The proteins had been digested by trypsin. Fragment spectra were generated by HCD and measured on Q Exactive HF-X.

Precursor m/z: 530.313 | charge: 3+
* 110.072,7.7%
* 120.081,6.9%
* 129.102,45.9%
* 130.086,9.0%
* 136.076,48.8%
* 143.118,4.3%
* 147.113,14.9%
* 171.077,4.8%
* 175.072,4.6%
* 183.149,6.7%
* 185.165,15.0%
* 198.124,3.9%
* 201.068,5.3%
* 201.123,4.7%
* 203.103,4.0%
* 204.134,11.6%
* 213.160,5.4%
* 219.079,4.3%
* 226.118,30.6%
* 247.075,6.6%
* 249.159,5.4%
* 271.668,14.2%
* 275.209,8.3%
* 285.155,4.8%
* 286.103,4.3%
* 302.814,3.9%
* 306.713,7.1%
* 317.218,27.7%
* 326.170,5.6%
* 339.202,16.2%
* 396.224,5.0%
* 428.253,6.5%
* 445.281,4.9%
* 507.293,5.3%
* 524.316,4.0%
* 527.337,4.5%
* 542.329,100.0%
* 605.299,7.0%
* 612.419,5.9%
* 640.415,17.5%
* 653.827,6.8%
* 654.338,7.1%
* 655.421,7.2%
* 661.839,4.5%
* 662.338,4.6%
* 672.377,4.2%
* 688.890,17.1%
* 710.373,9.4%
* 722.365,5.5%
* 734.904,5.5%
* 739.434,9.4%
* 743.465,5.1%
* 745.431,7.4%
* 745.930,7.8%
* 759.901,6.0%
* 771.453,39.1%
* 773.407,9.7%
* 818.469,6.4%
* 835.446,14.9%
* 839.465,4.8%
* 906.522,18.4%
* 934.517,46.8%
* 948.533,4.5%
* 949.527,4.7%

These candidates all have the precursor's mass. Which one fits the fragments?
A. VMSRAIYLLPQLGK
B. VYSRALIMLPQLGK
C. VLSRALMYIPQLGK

Answer: C

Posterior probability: 99%
Matched peaks: 542.329 = y5, 136.076 = immonium Y, 934.517 = b8, 129.102 = y1-H2O, 771.453 = b7, 226.118 = internal PQ, 317.218 = y3, 906.522 = a8, 640.415 = b6, 688.890 = y12^2+, 339.202 = internal IPQ, 185.165 = a2, 147.113 = y1, 271.668 = y5^2+, 204.134 = y2, 130.086 = y1-NH3, 745.930 = y13^2+ isotope, 745.431 = y13^2+, 428.253 = y4-NH3, 818.469 = y7, 612.419 = a6, 213.160 = b2, 743.465 = a7, 396.224 = internal PQLG, 445.281 = y4, 949.527 = y8, 201.123 = internal LS, 198.124 = internal PQ-CO